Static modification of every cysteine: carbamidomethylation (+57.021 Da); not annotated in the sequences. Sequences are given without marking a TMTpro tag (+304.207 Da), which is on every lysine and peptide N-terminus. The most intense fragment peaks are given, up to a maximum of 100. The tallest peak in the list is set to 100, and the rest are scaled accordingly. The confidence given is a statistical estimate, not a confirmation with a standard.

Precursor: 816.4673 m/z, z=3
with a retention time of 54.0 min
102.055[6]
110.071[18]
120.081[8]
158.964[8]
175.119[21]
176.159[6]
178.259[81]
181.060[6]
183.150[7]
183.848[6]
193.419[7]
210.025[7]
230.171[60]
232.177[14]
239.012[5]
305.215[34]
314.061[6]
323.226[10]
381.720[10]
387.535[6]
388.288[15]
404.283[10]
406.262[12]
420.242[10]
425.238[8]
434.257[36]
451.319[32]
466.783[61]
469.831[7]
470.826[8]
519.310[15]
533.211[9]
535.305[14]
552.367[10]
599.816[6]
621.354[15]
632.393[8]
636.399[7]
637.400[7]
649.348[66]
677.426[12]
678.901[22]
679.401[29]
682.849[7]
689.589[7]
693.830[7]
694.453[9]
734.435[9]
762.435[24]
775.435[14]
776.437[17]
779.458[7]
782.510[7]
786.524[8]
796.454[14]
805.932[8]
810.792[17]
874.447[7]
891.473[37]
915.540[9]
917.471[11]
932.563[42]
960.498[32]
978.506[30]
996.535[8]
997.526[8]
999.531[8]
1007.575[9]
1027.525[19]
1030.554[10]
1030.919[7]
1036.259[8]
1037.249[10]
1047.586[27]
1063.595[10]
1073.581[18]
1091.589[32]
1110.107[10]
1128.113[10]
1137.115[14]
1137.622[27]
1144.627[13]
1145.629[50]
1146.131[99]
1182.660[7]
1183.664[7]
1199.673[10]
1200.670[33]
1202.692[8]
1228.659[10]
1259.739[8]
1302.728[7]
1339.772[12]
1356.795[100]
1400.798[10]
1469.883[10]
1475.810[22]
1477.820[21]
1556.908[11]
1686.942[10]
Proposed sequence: ETNLESLPLVDTHSKR
Conf.: 0.99
Could also be: nothing close
Elemental formula: C94[13C]14H181N25[15N]4O34
Monoisotopic mass: 2446.3677 Da
Cleavages seen: 12 of 15
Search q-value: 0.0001
Protein: Vimentin (Vim, P20152)
Protein positions: 425-440
Order taken from the database: L9-V10, T12-H13, S14-K15
Peak identities:
imm. E 102.055
imm. H 110.071
y1 175.119
whole tag 305.215
a1 406.262
internal PLVD 425.238
b1 434.257
y5 2+ 466.783
b2 535.305
a3 621.354
b3 649.348
y3-NH3 677.426
y9 2+ 678.901
y9 2+ isotope 679.401
y3 694.453
a4 734.435
b4 762.435
p-NH3 3+ 810.792
b5-NH3 874.447
b5 891.473
y5-NH3 915.540
y5 932.563
b6-H2O 960.498
b6 978.506
y15 2+ 1007.575
y6-NH3 1030.554
y6 1047.586
a7 1063.595
b7-H2O 1073.581
b7 1091.589
y8 1259.739
y9-NH3 1339.772
y9 1356.795
b10 1400.798
y10 1469.883
y11 1556.908

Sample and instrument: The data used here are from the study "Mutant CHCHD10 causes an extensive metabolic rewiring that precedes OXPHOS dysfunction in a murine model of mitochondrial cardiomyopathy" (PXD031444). Source organism: Mus musculus. Experimental condition: material: heart. Digestion protease: trypsin. Precursors were fragmented using HCD; instrument: Orbitrap Fusion Lumos.